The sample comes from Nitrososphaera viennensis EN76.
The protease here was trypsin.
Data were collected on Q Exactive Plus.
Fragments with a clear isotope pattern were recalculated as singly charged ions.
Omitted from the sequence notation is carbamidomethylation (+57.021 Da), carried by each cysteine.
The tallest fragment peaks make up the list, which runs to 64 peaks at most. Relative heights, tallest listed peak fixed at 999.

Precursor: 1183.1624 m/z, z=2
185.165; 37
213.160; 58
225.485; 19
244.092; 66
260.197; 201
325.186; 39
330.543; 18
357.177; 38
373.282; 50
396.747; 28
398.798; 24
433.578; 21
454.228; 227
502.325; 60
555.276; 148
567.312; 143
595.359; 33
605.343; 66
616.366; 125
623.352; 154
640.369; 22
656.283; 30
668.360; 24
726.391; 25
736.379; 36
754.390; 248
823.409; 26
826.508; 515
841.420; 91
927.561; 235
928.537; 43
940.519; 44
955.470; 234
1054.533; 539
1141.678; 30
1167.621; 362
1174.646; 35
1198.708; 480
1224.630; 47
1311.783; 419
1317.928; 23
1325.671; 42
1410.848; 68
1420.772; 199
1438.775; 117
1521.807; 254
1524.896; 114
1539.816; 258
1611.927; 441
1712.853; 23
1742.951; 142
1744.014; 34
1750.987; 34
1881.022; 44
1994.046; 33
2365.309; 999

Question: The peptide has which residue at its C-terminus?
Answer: Lysine [K].

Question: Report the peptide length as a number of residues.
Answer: Residue count: 22.

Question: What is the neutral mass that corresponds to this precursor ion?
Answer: It is 2364.310 Da, since (m/z − 1.00728) × 2 gives that value.

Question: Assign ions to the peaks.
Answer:
m/z 2365.309: parent
m/z 1054.533: b10
m/z 826.508: y7
m/z 1198.708: y11
m/z 1611.927: y15
m/z 1311.783: y12
m/z 1167.621: b11
m/z 1539.816: b15
m/z 1521.807: b15-H2O
m/z 754.390: b7
m/z 927.561: y8
m/z 955.470: b9
m/z 454.228: int. PINE
m/z 260.197: y2
m/z 1420.772: b14-H2O
m/z 623.352: b6
m/z 567.312: int. PINEI
m/z 1742.951: y16
m/z 616.366: y5
m/z 1438.775: b14
m/z 1524.896: y14
m/z 841.420: b8
m/z 1410.848: y13
m/z 244.092: int. NE
m/z 605.343: b6-H2O
m/z 502.325: y4
m/z 213.160: b2
m/z 373.282: y3
m/z 1224.630: b12
m/z 940.519: y17++
m/z 1325.671: b13
m/z 325.186: int. PIN
m/z 357.177: int. INE
m/z 185.165: a2
m/z 736.379: b7-H2O
m/z 1174.646: parent-NH3++
m/z 595.359: a6
m/z 1141.678: y10
m/z 823.409: b8-H2O

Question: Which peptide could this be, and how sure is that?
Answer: LVSVSHMSNVLGTITPINEIIK
Probability: 0.99
Next best: nothing close

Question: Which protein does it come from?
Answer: cysteine desulfurase (sufS, A0A060HFV0), residues 173 to 194.

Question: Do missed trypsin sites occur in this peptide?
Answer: Zero missed sites.

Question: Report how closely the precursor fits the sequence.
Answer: The error is +0.7 ppm, given a calculated m/z of 1183.1616.

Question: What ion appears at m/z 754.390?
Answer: m/z 754.390, ion b7, the first 7 residues (LVSVSHM), charge 1+.